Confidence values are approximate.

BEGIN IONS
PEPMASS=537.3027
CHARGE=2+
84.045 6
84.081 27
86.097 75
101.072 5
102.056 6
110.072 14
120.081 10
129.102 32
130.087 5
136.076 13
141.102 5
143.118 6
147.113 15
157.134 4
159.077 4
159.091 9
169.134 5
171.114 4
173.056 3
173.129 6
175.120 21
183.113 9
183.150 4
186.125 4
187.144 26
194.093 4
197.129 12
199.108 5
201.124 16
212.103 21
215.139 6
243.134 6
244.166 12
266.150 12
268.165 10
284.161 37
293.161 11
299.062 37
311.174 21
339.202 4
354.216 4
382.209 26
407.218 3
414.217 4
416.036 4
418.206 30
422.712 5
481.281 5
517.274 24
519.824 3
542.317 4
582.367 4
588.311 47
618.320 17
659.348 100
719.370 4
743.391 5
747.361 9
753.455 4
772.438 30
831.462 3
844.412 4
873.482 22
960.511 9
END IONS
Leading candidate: LSTIAAVGGER
Certainty: 0.99
Modified residues: none
Monoisotopic mass: 1072.5877 Da
Share of listed intensity explained: 54%
Cleavages seen: 8 of 10
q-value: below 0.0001
Precursor neutral mass: 1072.591 Da
Residues whose order the peaks leave open: G8-E10
Interpreted peaks:
| m/z | ion |
|---|---|
| 84.045 | immonium E-H2O |
| 86.097 | immonium L/I |
| 102.056 | immonium E |
| 143.118 | internal AV-CO |
| 171.114 | internal AV |
| 173.129 | a2 |
| 175.120 | y1 |
| 183.113 | b2-H2O |
| 187.144 | internal TI-CO |
| 197.129 | internal TI-H2O |
| 201.124 | b2 |
| 215.139 | internal TI |
| 284.161 | b3-H2O |
| 418.206 | y4 |
| 517.274 | y5 |
| 588.311 | y6 |
| 659.348 | y7 |
| 772.438 | y8 |
| 873.482 | y9 |
| 960.511 | y10 |

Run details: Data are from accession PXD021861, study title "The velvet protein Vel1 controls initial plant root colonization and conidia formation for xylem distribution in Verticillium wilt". The sample is from Verticillium dahliae JR2. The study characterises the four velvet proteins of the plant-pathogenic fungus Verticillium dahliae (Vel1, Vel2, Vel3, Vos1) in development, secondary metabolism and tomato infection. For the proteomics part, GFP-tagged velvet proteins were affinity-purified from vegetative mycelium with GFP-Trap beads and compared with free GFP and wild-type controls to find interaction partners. Recorded for this sample: strain: JR2; material: mycelium; medium: potato dextrose medium; time: 72 h growth; extract: GFP-Trap affinity pull-down. Peptides were generated by digestion with trypsin. These spectra were measured on Q Exactive HF. Charge deconvolution was applied to those fragments whose charge was readable.